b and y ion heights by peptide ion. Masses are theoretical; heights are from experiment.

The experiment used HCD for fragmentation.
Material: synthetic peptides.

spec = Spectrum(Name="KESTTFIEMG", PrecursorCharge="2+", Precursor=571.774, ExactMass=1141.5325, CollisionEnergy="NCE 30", peaks=[
    (207.080,638,"y2"),
    (258.145,35,"b2"),
    (274.140,13,"b5^2"),
    (336.122,75,"y3"),
    (345.177,32,"b3"),
    (347.674,14,"b6^2"),
    (404.216,62,"b7^2"),
    (446.225,22,"b4"),
    (449.206,21,"y4"),
    (468.737,37,"b8^2"),
    (547.272,108,"b5"),
    (596.275,8,"y5"),
    (694.341,594,"b6"),
    (807.425,493,"b7"),
    (936.467,999,"b8")
])

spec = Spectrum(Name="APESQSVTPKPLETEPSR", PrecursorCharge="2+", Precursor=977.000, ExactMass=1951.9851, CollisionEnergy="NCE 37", peaks=[
    (169.097,100,"b2"),
    (175.119,52,"y1"),
    (298.140,99,"b3"),
    (359.204,288,"y3"),
    (385.172,75,"b4"),
    (488.246,37,"y4"),
    (513.230,86,"b5"),
    (528.788,20,"y9^2"),
    (577.314,21,"y10^2"),
    (589.294,136,"y5"),
    (600.262,71,"b6"),
    (627.838,42,"y11^2"),
    (699.331,13,"b7"),
    (718.337,68,"y6"),
    (720.888,34,"y13^2"),
    (784.918,18,"y14^2"),
    (800.378,31,"b8"),
    (828.434,102,"y15^2"),
    (831.421,15,"y7"),
    (892.955,13,"y16^2"),
    (928.473,530,"y8"),
    (941.481,91,"y17^2"),
    (1056.568,62,"y9"),
    (1153.621,999,"y10"),
    (1254.669,534,"y11"),
    (1353.737,134,"y12"),
    (1440.769,218,"y13"),
    (1655.860,41,"y15"),
    (1784.902,20,"y16")
])

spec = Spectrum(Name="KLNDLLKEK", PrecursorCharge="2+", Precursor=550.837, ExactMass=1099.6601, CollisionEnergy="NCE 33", peaks=[
    (147.113,592,"y1"),
    (242.186,274,"b2"),
    (276.155,345,"y2"),
    (356.229,80,"b3"),
    (404.250,367,"y3"),
    (471.256,217,"b4"),
    (477.785,119,"b8^2"),
    (486.790,78,"y8^2"),
    (517.334,225,"y4"),
    (584.340,204,"b5"),
    (630.419,222,"y5"),
    (697.424,343,"b6"),
    (745.445,182,"y6"),
    (825.519,185,"b7"),
    (859.488,999,"y7"),
    (954.562,276,"b8"),
    (972.572,978,"y8")
])

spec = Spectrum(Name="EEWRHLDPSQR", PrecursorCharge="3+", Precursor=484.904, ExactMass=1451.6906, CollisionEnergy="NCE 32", peaks=[
    (175.119,50,"y1"),
    (244.135,109,"y4^2"),
    (259.092,19,"b2"),
    (301.648,5,"y5^2"),
    (303.178,18,"y2"),
    (358.190,2,"y6^2"),
    (369.670,40,"b5^2"),
    (390.210,68,"y3"),
    (426.212,15,"b6^2"),
    (426.720,25,"y7^2"),
    (483.725,140,"b7^2"),
    (487.262,999,"y4"),
    (504.770,25,"y8^2"),
    (532.251,3,"b8^2"),
    (575.767,3,"b9^2"),
    (597.810,116,"y9^2"),
    (601.273,48,"b4"),
    (602.289,108,"y5"),
    (662.331,41,"y10^2"),
    (715.373,29,"y6"),
    (738.332,105,"b5"),
    (851.416,7,"b6"),
    (852.432,16,"y7"),
    (966.443,26,"b7")
])

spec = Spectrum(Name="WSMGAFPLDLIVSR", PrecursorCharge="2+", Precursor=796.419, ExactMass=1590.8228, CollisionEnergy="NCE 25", peaks=[
    (175.119,21,"y1"),
    (262.151,36,"y2"),
    (274.119,106,"b2"),
    (361.219,20,"y3"),
    (456.779,54,"y8^2"),
    (462.181,16,"b4"),
    (474.303,18,"y4"),
    (530.313,45,"y9^2"),
    (533.218,65,"b5"),
    (587.388,59,"y5"),
    (659.863,79,"y12^2"),
    (680.286,76,"b6"),
    (702.414,51,"y6"),
    (912.551,999,"y8"),
    (1059.620,408,"y9"),
    (1130.657,128,"y10"),
    (1187.678,309,"y11"),
    (1318.719,170,"y12"),
    (1405.751,86,"y13")
])

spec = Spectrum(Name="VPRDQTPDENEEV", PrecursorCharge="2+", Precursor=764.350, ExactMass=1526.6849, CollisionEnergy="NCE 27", peaks=[
    (118.086,93,"y1"),
    (197.128,23,"b2"),
    (247.129,155,"y2"),
    (353.230,70,"b3"),
    (376.171,64,"y3"),
    (455.225,50,"b8^2"),
    (468.257,66,"b4"),
    (490.214,67,"y4"),
    (519.746,83,"b9^2"),
    (576.768,288,"b10^2"),
    (596.315,188,"b5"),
    (641.289,912,"b11^2"),
    (705.810,999,"b12^2"),
    (714.815,257,"y12^2"),
    (794.416,18,"b7"),
    (831.337,381,"y7"),
    (909.442,221,"b8"),
    (932.384,64,"y8"),
    (1038.485,338,"b9"),
    (1060.443,6,"y9"),
    (1152.528,216,"b10"),
    (1281.571,315,"b11"),
    (1331.571,19,"y11"),
    (1410.613,38,"b12"),
    (1428.624,20,"y12")
])

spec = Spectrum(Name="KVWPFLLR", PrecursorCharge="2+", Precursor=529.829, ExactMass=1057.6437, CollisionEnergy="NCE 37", peaks=[
    (175.119,143,"y1"),
    (228.171,62,"b2"),
    (288.203,32,"y2"),
    (323.208,63,"y5^2"),
    (401.287,58,"y3"),
    (414.250,66,"b3"),
    (416.247,20,"y6^2"),
    (548.355,88,"y4"),
    (645.408,999,"y5"),
    (771.455,11,"b6"),
    (831.488,669,"y6"),
    (930.556,255,"y7")
])

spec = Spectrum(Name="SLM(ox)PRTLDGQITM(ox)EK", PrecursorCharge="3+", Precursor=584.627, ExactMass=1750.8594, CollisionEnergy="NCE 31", peaks=[
    (147.113,162,"y1"),
    (201.123,291,"b2"),
    (276.155,71,"y2"),
    (319.165,30,"y5^2"),
    (348.159,75,"b3"),
    (423.191,84,"y3"),
    (524.238,391,"y4"),
    (558.279,34,"b10^2"),
    (601.313,21,"b5"),
    (637.323,273,"y5"),
    (654.335,23,"y11^2"),
    (702.360,48,"b6"),
    (702.861,999,"y12^2"),
    (738.863,20,"b13^2"),
    (765.381,54,"y6"),
    (776.379,680,"y13^2"),
    (815.444,96,"b7"),
    (822.403,134,"y7"),
    (930.471,69,"b8"),
    (937.430,53,"y8"),
    (987.493,50,"b9"),
    (1115.551,97,"b10")
])

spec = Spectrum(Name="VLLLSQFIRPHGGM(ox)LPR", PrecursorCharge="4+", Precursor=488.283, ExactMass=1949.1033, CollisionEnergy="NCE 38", peaks=[
    (175.119,422,"y1"),
    (213.160,450,"b2"),
    (272.172,98,"y2"),
    (504.602,64,"y13^3"),
    (518.777,88,"y9^2"),
    (532.291,87,"y4"),
    (575.319,163,"y10^2"),
    (589.313,69,"y5"),
    (646.334,75,"y6"),
    (648.853,399,"y11^2"),
    (712.883,205,"y12^2"),
    (756.399,999,"y13^2"),
    (812.941,298,"y14^2"),
    (880.446,134,"y8")
])

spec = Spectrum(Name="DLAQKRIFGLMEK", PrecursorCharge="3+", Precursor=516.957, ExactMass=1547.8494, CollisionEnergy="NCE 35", peaks=[
    (147.113,326,"y1"),
    (229.118,305,"b2"),
    (276.155,106,"y2"),
    (300.155,46,"b3"),
    (356.709,27,"b6^2"),
    (407.196,78,"y3"),
    (497.281,48,"y8^2"),
    (515.296,13,"b9^2"),
    (520.280,12,"y4"),
    (561.329,139,"y9^2"),
    (571.838,45,"b10^2"),
    (577.301,57,"y5"),
    (625.358,233,"y10^2"),
    (637.358,21,"b11^2"),
    (660.876,999,"y11^2"),
    (701.879,41,"b12^2"),
    (724.370,39,"y6"),
    (837.454,17,"y7"),
    (1142.668,16,"b10")
])

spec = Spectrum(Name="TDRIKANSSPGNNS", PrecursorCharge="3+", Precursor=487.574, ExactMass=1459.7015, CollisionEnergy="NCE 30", peaks=[
    (106.050,275,"y1"),
    (217.082,26,"b2"),
    (220.093,160,"y2"),
    (343.203,82,"b6^2"),
    (373.183,114,"b3"),
    (400.225,71,"b7^2"),
    (443.741,158,"b8^2"),
    (486.267,188,"b4"),
    (487.257,999,"b9^2"),
    (488.210,115,"y5"),
    (535.783,90,"b10^2"),
    (564.294,539,"b11^2"),
    (614.362,138,"b5"),
    (621.315,936,"b12^2"),
    (678.337,207,"b13^2"),
    (685.399,83,"b6"),
    (799.442,57,"b7"),
    (973.506,178,"b9")
])